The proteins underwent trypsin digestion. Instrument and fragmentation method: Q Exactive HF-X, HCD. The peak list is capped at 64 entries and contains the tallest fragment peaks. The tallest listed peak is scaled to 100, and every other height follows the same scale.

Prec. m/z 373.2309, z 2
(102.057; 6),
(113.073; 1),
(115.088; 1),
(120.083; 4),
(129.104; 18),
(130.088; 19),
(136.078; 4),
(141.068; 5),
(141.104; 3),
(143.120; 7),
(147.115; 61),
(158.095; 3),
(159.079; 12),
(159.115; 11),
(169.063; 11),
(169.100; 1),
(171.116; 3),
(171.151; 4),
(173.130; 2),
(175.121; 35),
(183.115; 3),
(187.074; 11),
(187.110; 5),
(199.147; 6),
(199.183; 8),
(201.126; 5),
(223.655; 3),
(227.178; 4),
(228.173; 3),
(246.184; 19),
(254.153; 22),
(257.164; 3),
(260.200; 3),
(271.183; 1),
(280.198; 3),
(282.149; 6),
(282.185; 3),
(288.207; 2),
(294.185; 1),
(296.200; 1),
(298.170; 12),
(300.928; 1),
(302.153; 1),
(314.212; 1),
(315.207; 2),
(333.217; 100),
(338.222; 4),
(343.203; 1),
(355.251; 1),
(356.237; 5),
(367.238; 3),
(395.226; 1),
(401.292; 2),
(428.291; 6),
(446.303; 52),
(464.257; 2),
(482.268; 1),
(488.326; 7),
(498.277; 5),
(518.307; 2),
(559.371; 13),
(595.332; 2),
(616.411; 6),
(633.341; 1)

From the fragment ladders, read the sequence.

Converting the precursor at m/z 373.2309 (2+) to neutral mass gives 744.447 Da.

y ladder, starting at 19.018 for water plus a proton, read from the C-terminus:
y1 147.115: +128.097 = K
y2 246.184: +99.069 = V
y3 333.217: +87.033 = S
y4 446.303: +113.086 = L/I
y6 616.411: +170.108 = a gap (could be A + V, or G + L/I, in either order)
From the last y ion up to MH+: 129.04 = E

So far the sequence reads E[gap 170.108]LSVK, with masses in place of the unread parts. L stands for leucine or isoleucine, which have the same mass.

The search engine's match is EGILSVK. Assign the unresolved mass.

- GI: calculated 170.106, observed 170.108
Peptide mass: 744.438 Da (calculated).

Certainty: 0.99
Fragment ions: 333.217 (y3) | 147.115 (y1) | 446.303 (y4) | 130.088 (y1-NH3) | 246.184 (y2) | 129.104 (y1-H2O) | 159.079 (a2) | 169.063 (b2-H2O) | 159.115 (internal SV-CO) | 187.074 (b2) | 199.183 (internal IL-CO) | 143.120 (internal GI-CO) | 428.291 (y4-H2O) | 616.411 (y6) | 282.149 (b3-H2O) | 102.057 (a1) | 201.126 (internal LS) | 187.110 (internal SV) | 227.178 (internal IL) | 183.115 (internal LS-H2O) | 223.655 (y4 2+) | 171.116 (internal GI) | 228.173 (y2-H2O) | 280.198 (y5 2+) | 173.130 (internal LS-CO) | 315.207 (y3-H2O) | 482.268 (b5-H2O) | 169.100 (internal SV-H2O) | 296.200 (internal ILS-H2O) | 314.212 (internal ILS)